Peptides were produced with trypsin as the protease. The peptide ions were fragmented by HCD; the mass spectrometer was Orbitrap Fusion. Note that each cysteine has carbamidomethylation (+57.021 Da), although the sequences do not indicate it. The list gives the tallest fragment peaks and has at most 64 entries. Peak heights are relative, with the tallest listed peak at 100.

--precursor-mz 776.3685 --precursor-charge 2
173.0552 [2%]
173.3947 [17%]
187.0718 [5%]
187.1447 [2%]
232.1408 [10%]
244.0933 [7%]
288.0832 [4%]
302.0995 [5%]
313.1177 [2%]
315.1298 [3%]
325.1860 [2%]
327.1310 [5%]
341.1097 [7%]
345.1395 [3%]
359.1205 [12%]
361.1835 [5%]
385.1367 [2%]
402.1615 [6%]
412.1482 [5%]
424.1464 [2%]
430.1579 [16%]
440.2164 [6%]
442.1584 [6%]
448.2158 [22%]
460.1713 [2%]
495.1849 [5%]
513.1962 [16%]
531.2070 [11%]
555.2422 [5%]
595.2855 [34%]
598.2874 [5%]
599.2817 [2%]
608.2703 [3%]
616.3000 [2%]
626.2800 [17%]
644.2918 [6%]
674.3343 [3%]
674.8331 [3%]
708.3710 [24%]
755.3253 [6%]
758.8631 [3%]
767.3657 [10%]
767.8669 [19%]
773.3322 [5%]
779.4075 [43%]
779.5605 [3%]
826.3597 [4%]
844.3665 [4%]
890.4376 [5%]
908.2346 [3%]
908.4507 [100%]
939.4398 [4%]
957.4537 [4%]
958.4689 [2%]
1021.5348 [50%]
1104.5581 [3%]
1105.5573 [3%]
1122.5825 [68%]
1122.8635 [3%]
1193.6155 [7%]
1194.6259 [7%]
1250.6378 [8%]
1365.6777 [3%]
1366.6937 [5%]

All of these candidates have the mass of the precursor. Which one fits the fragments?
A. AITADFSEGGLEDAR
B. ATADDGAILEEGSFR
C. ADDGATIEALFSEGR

(C)
Matched fragment ions of the b and y series: 1 for A, 4 for B and 21 for C.

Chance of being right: 0.99
Fragment assignments:
173.0552 → int DG
187.0718 → b2+
232.1408 → y2+
244.0933 → int DGA
288.0832 → int DDG
302.0995 → b3+
341.1097 → b4-H2O+
345.1395 → int DGAT
359.1205 → b4+
361.1835 → y3+
402.1615 → a5+
412.1482 → b5-H2O+
430.1579 → b5+
448.2158 → y4+
513.1962 → b6-H2O+
531.2070 → b6+
595.2855 → y5+
626.2800 → b7-H2O+
644.2918 → b7+
674.3343 → y13-H2O++
674.8331 → y13-H2O++ iso1
708.3710 → y6+
755.3253 → b8-H2O+
767.3657 → prec-H2O++
773.3322 → b8+
779.4075 → y7+
826.3597 → b9-H2O+
844.3665 → b9+
890.4376 → y8-H2O+
908.4507 → y8+
939.4398 → b10-H2O+
957.4537 → b10+
1021.5348 → y9+
1105.5573 → y10-NH3+
1122.5825 → y10+
1193.6155 → y11+
1194.6259 → y11+ iso1
1250.6378 → y12+
1365.6777 → y13+